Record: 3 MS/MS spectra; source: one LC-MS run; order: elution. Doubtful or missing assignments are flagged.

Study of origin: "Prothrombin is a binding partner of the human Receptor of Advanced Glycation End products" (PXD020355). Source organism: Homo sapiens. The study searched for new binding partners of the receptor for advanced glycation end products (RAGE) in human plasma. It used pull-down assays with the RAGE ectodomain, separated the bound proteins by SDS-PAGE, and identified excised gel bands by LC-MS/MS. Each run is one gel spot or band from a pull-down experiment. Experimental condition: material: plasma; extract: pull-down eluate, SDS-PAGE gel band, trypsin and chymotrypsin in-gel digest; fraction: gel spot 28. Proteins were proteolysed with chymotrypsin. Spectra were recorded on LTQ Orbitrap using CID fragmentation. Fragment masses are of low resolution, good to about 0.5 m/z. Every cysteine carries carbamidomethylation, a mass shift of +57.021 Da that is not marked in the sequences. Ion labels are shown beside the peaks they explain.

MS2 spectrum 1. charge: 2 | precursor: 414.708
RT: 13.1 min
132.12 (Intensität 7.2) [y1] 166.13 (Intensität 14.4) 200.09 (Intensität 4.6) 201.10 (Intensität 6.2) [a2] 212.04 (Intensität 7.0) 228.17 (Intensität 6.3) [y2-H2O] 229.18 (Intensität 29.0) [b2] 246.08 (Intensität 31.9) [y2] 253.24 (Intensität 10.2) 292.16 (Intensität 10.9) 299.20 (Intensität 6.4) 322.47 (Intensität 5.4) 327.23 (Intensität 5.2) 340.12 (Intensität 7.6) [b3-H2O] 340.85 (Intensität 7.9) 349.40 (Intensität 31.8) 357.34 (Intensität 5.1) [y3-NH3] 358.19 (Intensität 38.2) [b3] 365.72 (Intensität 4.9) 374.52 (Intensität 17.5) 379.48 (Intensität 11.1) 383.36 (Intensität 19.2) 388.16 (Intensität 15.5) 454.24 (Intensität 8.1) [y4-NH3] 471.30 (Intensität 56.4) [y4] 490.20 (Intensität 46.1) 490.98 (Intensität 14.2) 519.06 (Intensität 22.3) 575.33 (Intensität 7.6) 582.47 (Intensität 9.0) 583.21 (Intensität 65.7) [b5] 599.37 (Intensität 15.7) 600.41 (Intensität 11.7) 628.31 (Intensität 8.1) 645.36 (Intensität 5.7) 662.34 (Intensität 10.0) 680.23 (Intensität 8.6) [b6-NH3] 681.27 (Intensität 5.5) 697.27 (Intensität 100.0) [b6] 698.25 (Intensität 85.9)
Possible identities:
- VEEPQNL, probability 0.95
Matched intensity: 47% | Bonds covered: 4 of 6 | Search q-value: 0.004 | Protein match: Albumin (ALB, P02768) | Precursor neutral mass: 827.401 Da

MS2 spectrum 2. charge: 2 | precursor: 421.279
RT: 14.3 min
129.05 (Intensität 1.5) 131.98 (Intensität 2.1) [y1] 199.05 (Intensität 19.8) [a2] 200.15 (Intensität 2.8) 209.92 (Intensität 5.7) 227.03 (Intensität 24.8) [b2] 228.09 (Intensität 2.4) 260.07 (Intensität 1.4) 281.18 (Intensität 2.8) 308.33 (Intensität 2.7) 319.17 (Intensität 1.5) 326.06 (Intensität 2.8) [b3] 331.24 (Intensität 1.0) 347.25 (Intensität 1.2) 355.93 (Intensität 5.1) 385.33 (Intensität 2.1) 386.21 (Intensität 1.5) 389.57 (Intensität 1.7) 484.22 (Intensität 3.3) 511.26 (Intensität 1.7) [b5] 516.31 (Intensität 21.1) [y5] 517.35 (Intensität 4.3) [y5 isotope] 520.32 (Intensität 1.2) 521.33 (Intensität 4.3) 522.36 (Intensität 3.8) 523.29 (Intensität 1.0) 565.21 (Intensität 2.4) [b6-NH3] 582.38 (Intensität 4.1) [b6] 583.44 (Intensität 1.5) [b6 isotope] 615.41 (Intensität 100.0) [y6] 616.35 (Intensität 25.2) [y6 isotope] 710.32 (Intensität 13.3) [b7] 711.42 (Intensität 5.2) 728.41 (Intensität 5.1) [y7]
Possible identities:
- ILVGQAKL, probability 0.95
Matched intensity: 81% | Bonds covered: 6 of 7 | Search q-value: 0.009 | Protein match: C4b-binding protein alpha chain (C4BPA, P04003) | Precursor neutral mass: 840.543 Da

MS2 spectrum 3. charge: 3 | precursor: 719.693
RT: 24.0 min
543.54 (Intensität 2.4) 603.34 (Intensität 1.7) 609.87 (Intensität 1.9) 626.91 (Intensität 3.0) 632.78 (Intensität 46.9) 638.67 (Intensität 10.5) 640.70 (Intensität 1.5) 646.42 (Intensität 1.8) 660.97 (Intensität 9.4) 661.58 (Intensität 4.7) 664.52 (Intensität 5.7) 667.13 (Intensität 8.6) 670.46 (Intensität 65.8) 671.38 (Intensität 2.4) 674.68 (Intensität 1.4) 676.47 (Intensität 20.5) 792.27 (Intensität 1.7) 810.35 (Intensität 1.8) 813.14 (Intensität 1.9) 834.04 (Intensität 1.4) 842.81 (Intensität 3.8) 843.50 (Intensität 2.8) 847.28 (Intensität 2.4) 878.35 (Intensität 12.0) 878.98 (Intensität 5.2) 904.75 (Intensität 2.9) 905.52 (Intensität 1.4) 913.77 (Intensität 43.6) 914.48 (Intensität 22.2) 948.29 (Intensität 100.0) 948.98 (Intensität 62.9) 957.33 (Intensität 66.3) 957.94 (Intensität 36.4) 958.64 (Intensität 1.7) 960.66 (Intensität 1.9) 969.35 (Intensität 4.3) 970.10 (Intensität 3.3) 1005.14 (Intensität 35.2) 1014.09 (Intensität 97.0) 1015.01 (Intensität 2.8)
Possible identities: unknown
Precursor neutral mass: 2156.057 Da